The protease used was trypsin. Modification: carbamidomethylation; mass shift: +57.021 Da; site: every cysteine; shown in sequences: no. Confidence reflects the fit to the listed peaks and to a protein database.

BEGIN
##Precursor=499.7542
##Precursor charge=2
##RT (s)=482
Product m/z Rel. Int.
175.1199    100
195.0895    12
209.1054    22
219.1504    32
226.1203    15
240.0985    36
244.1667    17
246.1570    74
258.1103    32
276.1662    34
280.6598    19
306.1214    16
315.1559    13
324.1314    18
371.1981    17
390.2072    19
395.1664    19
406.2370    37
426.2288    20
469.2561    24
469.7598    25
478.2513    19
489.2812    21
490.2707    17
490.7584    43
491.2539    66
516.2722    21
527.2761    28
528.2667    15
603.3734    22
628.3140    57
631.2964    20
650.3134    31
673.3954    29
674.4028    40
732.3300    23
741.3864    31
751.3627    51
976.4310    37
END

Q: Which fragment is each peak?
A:
  175.12 y1+ +R
  276.17 y2+ +T
  390.21 y3+ +N
  527.28 y4+ +H
  628.31 y5+ +T
  741.39 y6+ +I
  258.11 b2+ +EQ
  371.20 b3+ +I
  426.23 y7-H2O++
  240.10 b2-H2O+
  490.76 prec-H2O++

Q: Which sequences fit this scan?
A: EQITHNTR
P(correct): 99%

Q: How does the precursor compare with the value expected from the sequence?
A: The error is -0.3 ppm relative to the theoretical m/z of 499.7543.

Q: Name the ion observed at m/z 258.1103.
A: Peak at m/z 258.1103, assigned b2+: the first 2 residues (EQ), charge 1+.

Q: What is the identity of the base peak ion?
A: The identity of the m/z 175.1199 peak is y1+: the last residue (R), charge 1+.